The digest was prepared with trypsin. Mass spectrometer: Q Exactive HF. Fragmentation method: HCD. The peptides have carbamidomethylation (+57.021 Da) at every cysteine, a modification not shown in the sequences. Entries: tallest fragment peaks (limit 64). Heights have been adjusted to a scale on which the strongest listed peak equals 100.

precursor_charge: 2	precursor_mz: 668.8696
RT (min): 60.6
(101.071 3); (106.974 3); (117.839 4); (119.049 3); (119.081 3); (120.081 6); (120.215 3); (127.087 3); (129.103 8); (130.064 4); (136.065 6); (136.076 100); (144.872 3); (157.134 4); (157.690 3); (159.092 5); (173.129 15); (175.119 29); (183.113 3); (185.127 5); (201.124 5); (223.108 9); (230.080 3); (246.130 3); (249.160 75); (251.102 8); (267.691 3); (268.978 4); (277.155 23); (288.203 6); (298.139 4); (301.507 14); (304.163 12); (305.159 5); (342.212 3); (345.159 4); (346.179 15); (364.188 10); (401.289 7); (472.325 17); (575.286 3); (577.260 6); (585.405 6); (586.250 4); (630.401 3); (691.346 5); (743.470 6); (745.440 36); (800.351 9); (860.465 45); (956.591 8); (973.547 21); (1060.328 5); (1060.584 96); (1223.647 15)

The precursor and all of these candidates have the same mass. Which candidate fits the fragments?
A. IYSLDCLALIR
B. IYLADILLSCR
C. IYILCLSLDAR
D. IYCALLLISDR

A. The matched b and y ions number 12 for A, 4 for B, 4 for C and 4 for D.

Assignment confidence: 0.99
Peak annotations: 175.119 -> y1 | 288.203 -> y2 | 401.289 -> y3 | 472.325 -> y4 | 585.405 -> y5 | 745.440 -> y6 | 860.465 -> y7 | 973.547 -> y8 | 1060.584 -> y9 | 1223.647 -> y10 | 277.155 -> b2 | 364.188 -> b3 | 346.179 -> b3-H2O | 249.160 -> a2 | 157.134 -> int(LA-CO) | 173.129 -> int(SL-CO) | 183.113 -> int(SL-H2O) | 185.127 -> int(LA) | 201.124 -> int(SL) | 223.108 -> int(YS-CO) | 251.102 -> int(YS) | 345.159 -> int(CLA) | 136.076 -> imm Y